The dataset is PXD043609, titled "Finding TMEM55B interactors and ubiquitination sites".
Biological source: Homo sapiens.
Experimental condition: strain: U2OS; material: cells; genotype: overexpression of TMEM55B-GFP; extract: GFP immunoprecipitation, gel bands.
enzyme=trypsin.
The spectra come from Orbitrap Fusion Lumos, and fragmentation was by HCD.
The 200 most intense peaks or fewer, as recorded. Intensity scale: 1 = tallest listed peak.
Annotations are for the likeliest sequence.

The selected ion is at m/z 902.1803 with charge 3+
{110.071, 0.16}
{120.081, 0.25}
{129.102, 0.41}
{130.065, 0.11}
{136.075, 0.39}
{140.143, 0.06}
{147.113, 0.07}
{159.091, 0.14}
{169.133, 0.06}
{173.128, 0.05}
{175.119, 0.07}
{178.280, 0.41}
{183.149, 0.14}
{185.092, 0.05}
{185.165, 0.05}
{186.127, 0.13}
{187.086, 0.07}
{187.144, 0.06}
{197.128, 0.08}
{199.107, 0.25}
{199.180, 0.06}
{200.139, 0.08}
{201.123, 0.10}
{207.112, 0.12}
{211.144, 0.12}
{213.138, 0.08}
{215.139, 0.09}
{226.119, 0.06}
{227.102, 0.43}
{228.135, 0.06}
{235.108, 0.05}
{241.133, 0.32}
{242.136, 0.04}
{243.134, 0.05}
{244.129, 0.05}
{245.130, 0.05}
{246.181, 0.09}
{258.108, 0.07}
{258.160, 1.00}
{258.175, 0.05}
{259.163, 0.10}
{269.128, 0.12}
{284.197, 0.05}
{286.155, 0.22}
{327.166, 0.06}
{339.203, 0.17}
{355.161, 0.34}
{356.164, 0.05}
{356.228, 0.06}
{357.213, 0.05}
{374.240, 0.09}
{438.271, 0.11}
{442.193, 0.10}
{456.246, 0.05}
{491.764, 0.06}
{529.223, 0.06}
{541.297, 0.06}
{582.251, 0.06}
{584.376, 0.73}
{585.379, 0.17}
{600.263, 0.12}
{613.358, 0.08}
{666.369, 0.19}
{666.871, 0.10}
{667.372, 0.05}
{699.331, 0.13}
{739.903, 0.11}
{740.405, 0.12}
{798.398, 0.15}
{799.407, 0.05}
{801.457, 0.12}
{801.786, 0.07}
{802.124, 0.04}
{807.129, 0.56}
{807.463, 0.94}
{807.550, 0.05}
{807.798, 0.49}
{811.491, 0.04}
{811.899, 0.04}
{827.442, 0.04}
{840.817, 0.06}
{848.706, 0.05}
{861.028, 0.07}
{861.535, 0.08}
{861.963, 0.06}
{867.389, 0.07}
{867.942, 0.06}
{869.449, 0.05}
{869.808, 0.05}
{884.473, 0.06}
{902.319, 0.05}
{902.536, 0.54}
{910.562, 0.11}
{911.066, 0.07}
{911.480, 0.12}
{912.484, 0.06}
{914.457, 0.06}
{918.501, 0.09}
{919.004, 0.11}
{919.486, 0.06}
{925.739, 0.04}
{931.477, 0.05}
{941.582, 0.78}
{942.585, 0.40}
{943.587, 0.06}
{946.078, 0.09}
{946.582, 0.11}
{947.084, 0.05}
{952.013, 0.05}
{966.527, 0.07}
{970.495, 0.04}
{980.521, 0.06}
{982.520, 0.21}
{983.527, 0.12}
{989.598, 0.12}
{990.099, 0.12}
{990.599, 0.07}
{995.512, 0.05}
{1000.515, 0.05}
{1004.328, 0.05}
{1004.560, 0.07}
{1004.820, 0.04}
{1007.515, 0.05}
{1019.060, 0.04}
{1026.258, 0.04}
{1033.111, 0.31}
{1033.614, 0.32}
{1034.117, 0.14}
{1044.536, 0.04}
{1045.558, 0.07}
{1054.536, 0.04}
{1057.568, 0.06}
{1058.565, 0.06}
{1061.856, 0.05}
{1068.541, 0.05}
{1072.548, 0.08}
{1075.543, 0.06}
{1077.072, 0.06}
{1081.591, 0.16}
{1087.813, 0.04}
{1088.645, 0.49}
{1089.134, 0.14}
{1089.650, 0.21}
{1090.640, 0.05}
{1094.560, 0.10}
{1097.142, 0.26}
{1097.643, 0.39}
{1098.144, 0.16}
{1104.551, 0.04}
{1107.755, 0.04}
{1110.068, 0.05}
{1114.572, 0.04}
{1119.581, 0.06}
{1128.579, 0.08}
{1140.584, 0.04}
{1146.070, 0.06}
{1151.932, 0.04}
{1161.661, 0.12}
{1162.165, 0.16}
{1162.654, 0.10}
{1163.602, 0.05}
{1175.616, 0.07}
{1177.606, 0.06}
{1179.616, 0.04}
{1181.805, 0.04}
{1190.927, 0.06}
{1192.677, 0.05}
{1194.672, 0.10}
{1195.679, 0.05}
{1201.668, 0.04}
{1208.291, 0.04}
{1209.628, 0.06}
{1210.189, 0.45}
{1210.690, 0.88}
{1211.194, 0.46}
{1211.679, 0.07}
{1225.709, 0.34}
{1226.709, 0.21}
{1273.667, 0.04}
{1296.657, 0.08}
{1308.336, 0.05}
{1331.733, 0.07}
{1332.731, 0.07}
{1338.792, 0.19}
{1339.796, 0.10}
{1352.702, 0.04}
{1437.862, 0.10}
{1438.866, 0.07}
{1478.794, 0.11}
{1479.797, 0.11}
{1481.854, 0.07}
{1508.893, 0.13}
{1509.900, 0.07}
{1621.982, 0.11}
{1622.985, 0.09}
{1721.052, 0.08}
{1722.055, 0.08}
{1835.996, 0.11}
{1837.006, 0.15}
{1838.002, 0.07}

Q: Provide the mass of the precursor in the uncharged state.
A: That works out to 2703.519 Da: (m/z − 1.00728) × 3.

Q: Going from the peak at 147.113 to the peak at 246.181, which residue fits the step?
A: Subtraction gives 99.068, which matches the residue mass of valine (V) (99.068).

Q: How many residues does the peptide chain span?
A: It contains 24 residues.

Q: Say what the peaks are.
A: y1 147.113, y2 246.181, y3 374.240, y5 584.376, y8 941.582, y9 1088.645, y10 1225.709, y10^2 613.358, y11 1338.792, y12 1437.862, y13 1508.893, y14 1621.982, y14^2 811.491, y15 1721.052, y15^2 861.028, y16^2 910.562, y17^2 946.078, y18^2 989.598, y19^2 1033.111, y20^2 1097.142, y21^2 1161.661, y22^2 1210.189, y22^3 807.129, b2 286.155, y1-H2O 129.102, y3-H2O 356.228, y3-NH3 357.213, y22-NH3^2 1201.668, a2 258.160, int(VLA) 284.197, int(PIQ) 339.203, int(PEQ) 355.161, int(PIQV) 438.271, int(PEQS) 442.193, int(PEQSS) 529.223, int(PEQSSA) 600.263, imm(H) 110.071, imm(F) 120.081, imm(W) 159.091, a2 iso1 259.163, int(PEQ) iso1 356.164, y5 iso1 585.379, y22^3 iso1 807.463, y22^3 iso2 807.798, y15^2 iso1 861.535, y16^2 iso1 911.066, y8 iso1 942.585, y8 iso2 943.587, y17^2 iso1 946.582, y17^2 iso2 947.084, y18^2 iso1 990.099, y18^2 iso2 990.599, y19^2 iso1 1033.614, y19^2 iso2 1034.117, y9 iso1 1089.650, y20^2 iso1 1097.643, y20^2 iso2 1098.144, y21^2 iso1 1162.165, y22^2 iso1 1210.690, y22^2 iso2 1211.194, y10 iso1 1226.709, y11 iso1 1339.796, y12 iso1 1438.866, y13 iso1 1509.900, y14 iso1 1622.985, y15 iso1 1722.055

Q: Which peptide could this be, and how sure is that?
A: WVPEQSSAVVLAVLHFPFIPIQVK
Confidence: 99%